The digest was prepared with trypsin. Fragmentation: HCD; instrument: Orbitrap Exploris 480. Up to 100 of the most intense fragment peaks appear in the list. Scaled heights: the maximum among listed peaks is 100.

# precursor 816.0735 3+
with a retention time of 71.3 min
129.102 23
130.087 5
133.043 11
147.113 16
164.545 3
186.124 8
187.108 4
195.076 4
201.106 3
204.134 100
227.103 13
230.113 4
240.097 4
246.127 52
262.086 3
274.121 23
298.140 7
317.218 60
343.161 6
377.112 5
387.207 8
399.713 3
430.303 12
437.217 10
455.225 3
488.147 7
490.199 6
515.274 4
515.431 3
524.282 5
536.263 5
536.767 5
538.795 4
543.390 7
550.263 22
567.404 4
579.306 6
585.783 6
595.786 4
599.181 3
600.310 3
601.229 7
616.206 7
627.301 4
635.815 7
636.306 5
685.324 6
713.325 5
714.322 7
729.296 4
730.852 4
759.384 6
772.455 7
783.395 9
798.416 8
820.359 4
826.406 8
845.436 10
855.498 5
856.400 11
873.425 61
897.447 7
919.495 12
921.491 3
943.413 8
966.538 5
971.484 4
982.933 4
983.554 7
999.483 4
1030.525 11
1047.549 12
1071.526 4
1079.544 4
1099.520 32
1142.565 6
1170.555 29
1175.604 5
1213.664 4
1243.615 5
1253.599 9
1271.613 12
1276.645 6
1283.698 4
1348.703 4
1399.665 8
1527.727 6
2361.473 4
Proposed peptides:
- C(cam)LLTRDNPEATQQM(ox)NDLIIGK	secure
Theoretical neutral mass: 2445.1992 Da
Explained intensity: 79%
Backbone bonds with an ion: 15 of 20
Peptide ends: one end was not made by the enzyme
Marked peaks: y1 (147.113) | y2 (204.134) | y3 (317.218) | y4 (430.303) | y5 (543.390) | y7 (772.455) | y8 (919.495) | y9 (1047.549) | y9 2+ (524.282) | y10 (1175.604) | y11 (1276.645) | b2 (274.121) | b3 (387.207) | b6 (759.384) | b7 (873.425) | b7 2+ (437.217) | b9 (1099.520) | b9 2+ (550.263) | b10 (1170.555) | b10 2+ (585.783) | b11 (1271.613) | b11 2+ (636.306) | b12 (1399.665) | b13 (1527.727) | y1-H2O (129.102) | y1-NH3 (130.087) | y2-H2O (186.124) | y2-NH3 (187.108) | y8-CH4SO (855.498) | y9-CH4SO (983.554) | y9-H2O 2+ (515.274) | y10-H2O 2+ (579.306) | y12-CH4SO (1283.698) | b7-NH3 (856.400) | b11-H2O (1253.599) | b11-H2O 2+ (627.301) | b16-H2O 2+ (943.413) | a1 (133.043) | a2 (246.127) | a7 (845.436) | a9 (1071.526) | a10 (1142.565) | a11 (1243.615) | PE internal (227.103) | TQ internal (230.113) | M(ox)N internal (262.086) | PEA internal (298.140) | NDL internal (343.161) | M(ox)ND internal (377.112) | M(ox)NDL internal (490.199)